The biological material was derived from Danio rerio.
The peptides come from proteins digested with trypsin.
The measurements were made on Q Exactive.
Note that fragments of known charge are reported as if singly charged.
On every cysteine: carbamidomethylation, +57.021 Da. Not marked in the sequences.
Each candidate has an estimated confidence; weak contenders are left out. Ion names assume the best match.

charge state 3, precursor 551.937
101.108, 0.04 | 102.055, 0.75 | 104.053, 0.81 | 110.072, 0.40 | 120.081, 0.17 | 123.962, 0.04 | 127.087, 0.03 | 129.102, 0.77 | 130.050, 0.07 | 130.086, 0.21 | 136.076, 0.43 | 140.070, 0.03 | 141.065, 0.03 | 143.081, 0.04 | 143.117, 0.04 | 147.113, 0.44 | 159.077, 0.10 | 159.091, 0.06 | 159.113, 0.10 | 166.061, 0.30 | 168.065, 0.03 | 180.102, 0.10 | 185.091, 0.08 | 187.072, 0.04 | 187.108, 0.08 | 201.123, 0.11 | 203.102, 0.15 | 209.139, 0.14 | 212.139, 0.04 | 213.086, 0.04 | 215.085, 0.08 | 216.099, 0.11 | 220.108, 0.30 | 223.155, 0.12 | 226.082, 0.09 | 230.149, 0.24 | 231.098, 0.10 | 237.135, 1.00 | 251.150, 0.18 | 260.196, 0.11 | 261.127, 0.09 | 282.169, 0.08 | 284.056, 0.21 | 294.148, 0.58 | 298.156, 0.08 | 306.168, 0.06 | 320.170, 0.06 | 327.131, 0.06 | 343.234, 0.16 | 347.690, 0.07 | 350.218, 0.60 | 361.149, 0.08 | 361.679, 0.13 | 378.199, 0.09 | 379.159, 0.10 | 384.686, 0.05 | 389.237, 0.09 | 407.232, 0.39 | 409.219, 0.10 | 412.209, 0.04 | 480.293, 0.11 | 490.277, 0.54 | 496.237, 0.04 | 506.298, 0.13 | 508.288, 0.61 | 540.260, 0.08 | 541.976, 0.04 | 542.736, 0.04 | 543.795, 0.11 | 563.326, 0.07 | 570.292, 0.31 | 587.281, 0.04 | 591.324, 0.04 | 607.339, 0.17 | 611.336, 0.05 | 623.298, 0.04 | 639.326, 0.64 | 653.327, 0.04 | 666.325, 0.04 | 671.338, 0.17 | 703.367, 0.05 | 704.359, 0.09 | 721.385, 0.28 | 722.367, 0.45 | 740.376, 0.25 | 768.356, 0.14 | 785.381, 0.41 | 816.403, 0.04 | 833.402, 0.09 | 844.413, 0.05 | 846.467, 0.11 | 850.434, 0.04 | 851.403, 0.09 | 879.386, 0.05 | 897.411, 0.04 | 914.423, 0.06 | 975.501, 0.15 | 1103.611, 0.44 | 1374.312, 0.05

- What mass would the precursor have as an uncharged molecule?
  1652.789 Da, found by subtracting 1.00728 from the m/z and multiplying the difference by 3.

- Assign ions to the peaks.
  147.113,y1
294.148,y2
407.232,y3
570.292,y4
671.338,y5
785.381,y6
914.423,y7
237.135,b2
350.218,b3
508.288,b5
639.326,b6
320.170,b6++
740.376,b7
129.102,y1-H2O
130.086,y1-NH3
230.149,y2-CH4SO
343.234,y3-CH4SO
506.298,y4-CH4SO
653.327,y5-H2O
721.385,y6-CH4SO
768.356,y6-NH3
384.686,y6-NH3++
850.434,y7-CH4SO
897.411,y7-NH3
490.277,b5-H2O
722.367,b7-H2O
851.403,b8-H2O
209.139,a2
480.293,a5
611.336,a6
141.065,int(SA-H2O)
159.077,int(SA)
201.123,int(LS)
203.102,int(TE-CO)
213.086,int(TE-H2O)
216.099,int(NT)
223.155,int(HL-CO)
231.098,int(TE)
251.150,int(HL)
261.127,int(LM[+15.9949])
361.149,int(NTY-H2O)
378.199,int(TYL)
379.159,int(NTY)
409.219,int(HLSA)
101.108,imm K
102.055,imm E
104.053,imm M
110.072,imm H
136.076,imm Y

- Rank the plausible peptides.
  VHLSAMTENTYLM[+15.9949]K (prob. 0.99)

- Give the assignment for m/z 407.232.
  m/z 407.232: y3, the last 3 residues (LMK), charge 1+.

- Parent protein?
  Vitellogenin 5 precursor (vtg5, A0A8M1N6R0), residues 58 to 71.

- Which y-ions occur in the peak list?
  y1, y2, y3, y4, y5, y6 and y7.